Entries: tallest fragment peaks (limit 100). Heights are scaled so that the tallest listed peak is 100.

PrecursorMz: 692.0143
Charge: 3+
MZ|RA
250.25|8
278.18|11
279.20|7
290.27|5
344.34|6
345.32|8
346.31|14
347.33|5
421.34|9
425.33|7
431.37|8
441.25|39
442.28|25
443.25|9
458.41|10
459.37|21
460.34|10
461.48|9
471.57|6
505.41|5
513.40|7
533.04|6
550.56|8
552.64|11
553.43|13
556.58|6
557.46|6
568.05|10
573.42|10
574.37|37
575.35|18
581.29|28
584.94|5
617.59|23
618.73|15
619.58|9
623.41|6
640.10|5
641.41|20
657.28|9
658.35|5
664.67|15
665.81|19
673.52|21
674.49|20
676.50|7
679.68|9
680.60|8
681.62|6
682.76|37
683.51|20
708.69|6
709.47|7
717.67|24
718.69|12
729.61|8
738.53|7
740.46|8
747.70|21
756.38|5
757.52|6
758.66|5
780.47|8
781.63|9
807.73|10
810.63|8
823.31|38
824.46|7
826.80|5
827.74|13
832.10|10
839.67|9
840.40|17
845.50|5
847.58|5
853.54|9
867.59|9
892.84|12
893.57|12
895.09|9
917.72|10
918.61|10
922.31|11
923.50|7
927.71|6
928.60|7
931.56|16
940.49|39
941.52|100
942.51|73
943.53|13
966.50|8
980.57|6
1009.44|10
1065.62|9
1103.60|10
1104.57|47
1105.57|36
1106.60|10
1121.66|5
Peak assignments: [(941.52, "b17-H2O 2+"), (823.31, "y6"), (581.29, "y4"), (717.67, "y12 2+"), (617.59, "b12-H2O 2+"), (747.70, "b14 2+"), (641.41, "b6"), (931.56, "y16 2+"), (827.74, "b15 2+"), (922.31, "y7"), (1009.44, "y8"), (832.10, "y14 2+"), (568.05, "b11-H2O 2+"), (867.59, "y15 2+"), (1065.62, "b10"), (853.54, "b8"), (781.63, "y13 2+"), (421.34, "y3"), (966.50, "b9"), (513.40, "b5"), (923.50, "y7 M+1"), (824.46, "y6 M+1"), (623.41, "b6-H2O"), (290.27, "y2")]
Sequence: VIQATQPDIVSVELC[Carbamidomethyl]MDR (prob. 90%)
Molecular formula: C87H148N24O30S2 | Monoisotopic mass: 2073.0235 Da | Mass error: -1.2 ppm | Backbone bonds with an ion: 13 of 17 | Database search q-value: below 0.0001 | Neutral mass: 2073.021 Da

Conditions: The sample was taken from Magallana gigas. Conditions of this sample: material: gill mitochondria; extract: phosphoprotein-enriched mitochondrial proteins. Digestion protease: trypsin. Low-resolution MS/MS; allow 0.5 m/z on fragment masses.